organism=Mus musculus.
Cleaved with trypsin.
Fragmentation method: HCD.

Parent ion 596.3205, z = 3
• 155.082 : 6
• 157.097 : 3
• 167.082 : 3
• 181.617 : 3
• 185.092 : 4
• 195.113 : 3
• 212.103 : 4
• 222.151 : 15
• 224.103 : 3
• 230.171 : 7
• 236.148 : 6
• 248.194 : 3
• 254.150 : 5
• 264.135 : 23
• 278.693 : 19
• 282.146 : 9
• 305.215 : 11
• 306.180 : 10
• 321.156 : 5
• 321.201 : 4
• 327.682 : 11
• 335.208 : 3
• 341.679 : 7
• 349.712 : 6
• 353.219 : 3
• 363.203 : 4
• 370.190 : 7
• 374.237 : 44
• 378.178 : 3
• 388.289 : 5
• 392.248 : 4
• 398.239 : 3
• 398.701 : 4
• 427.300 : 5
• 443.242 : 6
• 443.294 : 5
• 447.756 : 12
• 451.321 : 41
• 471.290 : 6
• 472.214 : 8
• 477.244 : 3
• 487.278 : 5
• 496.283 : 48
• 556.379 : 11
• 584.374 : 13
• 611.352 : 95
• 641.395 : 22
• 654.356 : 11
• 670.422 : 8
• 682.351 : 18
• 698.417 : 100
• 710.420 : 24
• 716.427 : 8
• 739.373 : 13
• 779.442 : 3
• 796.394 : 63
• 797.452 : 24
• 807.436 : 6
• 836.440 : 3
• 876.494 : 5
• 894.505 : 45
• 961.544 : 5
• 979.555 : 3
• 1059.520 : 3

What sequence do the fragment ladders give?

The neutral mass of the precursor (m/z 596.3205, 3+) is 1785.940 Da.

y-ion series, C-terminus onward, starting at 19.018 (water plus a proton):
y1 451.321: +432.303 = K(+304.21)
y2 611.352: +160.031 = C(+57.02)
y3 710.420: +99.068 = V
y4 797.452: +87.032 = S
y5 894.505: +97.053 = P
Beyond the last y ion, up to the whole peptide (MH+): 892.44 = a gap, not read here

The b ions, taken from the N-terminus, build up from a proton (1.007):
b1 472.214: +471.207 = S(+79.97) with the terminal +304.21
b3 682.351: +210.137 = possibly L/I + P
b4 739.373: +57.022 = G
b5 796.394: +57.021 = G

Across the two ladders, b 796.394 to the complement of y 894.505: 97.06 = P

Partial sequence: [+304.2071]-S[+79.9663][gap 210.137]GGPPSVC[+57.0215]K[+304.2071].

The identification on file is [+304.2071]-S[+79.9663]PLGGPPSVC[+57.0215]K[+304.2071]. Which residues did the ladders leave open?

PL weighs 210.137, for the gap of 210.137.
Its calculated mass is 1785.935 Da, and the precursor gives 1785.940.

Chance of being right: 0.99
Peak assignments: 451.321 y1 | 611.352 y2 | 306.180 y2++ | 710.420 y3 | 797.452 y4 | 894.505 y5 | 447.756 y5++ | 496.283 y6++ | 472.214 b1 | 682.351 b3 | 739.373 b4 | 796.394 b5 | 779.442 y4-H2O | 876.494 y5-H2O | 487.278 y6-H2O++ | 471.290 b2-H3PO4 | 584.374 b3-H3PO4 | 641.395 b4-H3PO4 | 698.417 b5-H3PO4 | 979.555 b8-H3PO4 | 1059.520 b8-H2O | 654.356 a3 | 155.082 internal GP | 157.097 internal PS-CO | 167.082 internal PS-H2O | 185.092 internal PS | 195.113 internal PP | 212.103 internal GGP | 264.135 internal PPS-H2O | 282.146 internal PPS | 305.215 cleaved tag